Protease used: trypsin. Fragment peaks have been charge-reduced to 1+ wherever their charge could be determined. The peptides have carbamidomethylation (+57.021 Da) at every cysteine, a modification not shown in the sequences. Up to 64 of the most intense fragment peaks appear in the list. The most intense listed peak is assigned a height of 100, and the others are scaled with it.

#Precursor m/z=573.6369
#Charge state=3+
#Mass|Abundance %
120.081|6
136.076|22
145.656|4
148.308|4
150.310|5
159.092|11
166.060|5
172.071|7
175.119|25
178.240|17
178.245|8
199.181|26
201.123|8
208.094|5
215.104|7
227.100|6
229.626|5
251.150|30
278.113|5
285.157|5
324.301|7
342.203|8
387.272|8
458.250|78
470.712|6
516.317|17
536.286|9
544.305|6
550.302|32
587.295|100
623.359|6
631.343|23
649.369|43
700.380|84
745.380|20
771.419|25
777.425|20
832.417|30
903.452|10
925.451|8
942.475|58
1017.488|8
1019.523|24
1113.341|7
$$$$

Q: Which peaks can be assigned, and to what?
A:
- 175.119: y1
- 458.250: y3
- 229.626: y3^2
- 587.295: y4
- 700.380: y5
- 771.419: y6
- 942.475: y8
- 251.150: b2
- 550.302: b5
- 649.369: b6
- 777.425: b7
- 1019.523: b10
- 631.343: b12^2
- 925.451: y8-NH3
- 172.071: int(GN)
- 215.104: int(DV)
- 285.157: int(VQG)
- 159.092: Imm-W

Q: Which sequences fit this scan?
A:
- LHIADVQGNAIEPWR [99%]

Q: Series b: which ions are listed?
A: b2, b5, b6, b7, b10 and b12.